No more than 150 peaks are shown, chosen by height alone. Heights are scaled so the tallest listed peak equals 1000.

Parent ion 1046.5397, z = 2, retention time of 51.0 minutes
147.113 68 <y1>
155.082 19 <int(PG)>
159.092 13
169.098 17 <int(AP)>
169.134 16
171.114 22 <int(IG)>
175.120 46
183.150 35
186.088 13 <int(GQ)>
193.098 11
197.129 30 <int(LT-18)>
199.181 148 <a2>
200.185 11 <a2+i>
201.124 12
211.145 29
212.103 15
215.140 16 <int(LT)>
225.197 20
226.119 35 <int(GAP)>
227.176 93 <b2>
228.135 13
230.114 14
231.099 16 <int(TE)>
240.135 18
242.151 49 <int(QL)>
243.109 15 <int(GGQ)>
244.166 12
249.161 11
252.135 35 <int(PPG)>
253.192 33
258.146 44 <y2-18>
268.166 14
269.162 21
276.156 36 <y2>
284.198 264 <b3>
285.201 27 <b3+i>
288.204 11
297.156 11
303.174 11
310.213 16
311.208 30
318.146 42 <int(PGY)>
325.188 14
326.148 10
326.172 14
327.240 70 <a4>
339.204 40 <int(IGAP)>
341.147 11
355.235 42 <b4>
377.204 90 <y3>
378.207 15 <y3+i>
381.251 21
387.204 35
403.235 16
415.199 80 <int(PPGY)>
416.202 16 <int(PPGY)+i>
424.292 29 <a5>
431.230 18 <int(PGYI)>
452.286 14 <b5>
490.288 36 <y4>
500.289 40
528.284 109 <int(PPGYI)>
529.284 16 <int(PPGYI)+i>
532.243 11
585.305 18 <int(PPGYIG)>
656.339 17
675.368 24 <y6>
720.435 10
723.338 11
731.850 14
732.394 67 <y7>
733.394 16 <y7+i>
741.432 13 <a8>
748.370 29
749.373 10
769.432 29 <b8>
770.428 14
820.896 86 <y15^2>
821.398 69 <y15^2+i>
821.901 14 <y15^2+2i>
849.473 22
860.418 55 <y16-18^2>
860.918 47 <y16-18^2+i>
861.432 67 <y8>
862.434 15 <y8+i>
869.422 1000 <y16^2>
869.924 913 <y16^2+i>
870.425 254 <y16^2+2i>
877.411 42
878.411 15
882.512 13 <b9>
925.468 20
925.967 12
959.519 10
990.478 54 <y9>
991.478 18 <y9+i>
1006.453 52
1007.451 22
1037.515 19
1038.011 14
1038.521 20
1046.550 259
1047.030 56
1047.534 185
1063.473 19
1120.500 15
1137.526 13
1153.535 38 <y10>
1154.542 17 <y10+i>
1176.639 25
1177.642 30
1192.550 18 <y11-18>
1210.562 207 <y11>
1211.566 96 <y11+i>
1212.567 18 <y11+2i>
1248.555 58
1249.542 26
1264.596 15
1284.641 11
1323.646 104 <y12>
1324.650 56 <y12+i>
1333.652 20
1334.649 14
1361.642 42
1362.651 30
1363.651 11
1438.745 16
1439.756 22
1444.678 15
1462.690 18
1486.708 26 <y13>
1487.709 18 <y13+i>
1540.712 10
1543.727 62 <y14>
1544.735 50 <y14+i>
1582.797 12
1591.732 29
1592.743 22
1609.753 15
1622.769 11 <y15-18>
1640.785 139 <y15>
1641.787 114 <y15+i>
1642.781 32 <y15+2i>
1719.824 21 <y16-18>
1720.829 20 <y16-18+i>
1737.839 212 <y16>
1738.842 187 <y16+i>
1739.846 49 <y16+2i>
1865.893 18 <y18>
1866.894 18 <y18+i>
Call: LIGAPPGYIGYEEGGQLTEK
Probability correct: 99%
PTMs: none; Molecular formula: C95H146N22O31; Precursor error: +5.9 ppm; Intensity explained: 75%; Bond coverage: 17 of 19; Neutral mass: 2091.065 Da; Order taken from the database: G15-Q16

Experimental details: Experimental condition: material: groundwater filter biomass (0.2 µm); setting: karstic carbonate rock aquifer groundwater; extract: phenol-chloroform protein extract, in-gel tryptic digest. Protease for the digest: trypsin. Instrument used: Q Exactive HF. Fragmentation used: HCD.